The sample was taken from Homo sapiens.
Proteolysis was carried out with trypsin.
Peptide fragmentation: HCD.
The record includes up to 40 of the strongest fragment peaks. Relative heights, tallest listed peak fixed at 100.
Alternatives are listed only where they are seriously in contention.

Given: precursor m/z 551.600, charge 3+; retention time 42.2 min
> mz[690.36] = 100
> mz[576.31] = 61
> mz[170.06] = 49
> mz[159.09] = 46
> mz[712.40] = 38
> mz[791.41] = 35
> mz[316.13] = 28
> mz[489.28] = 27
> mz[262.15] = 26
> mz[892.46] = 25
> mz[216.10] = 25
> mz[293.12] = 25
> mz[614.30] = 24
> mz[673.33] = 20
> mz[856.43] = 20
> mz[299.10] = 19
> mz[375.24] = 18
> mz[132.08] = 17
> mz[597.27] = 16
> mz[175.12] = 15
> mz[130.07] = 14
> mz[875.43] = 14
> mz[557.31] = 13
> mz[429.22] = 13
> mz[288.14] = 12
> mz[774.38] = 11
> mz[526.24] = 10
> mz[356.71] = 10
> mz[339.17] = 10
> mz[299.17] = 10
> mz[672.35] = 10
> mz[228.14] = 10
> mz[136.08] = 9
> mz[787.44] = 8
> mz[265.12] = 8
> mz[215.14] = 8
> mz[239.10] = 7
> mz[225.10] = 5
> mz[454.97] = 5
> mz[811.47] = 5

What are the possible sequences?
WELNAM[Oxidation]TTNSNISR - 99%

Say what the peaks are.
Imm-W 159.09 | y(1) 175.12 | int(LN) 228.14 | y(2) 262.15 | a(2) 288.14 | int(LNA) 299.17 | b(2) 316.13 | y(3) 375.24 | b(3) 429.22 | y(4) 489.28 | y(5) 576.31 | b(5)-NH3 597.27 | b(5) 614.30 | y(6)-H2O 672.35 | y(6)-NH3 673.33 | y(6) 690.36 | y(7)-NH3 774.38 | y(7) 791.41 | y(8)-NH3 875.43 | y(8) 892.46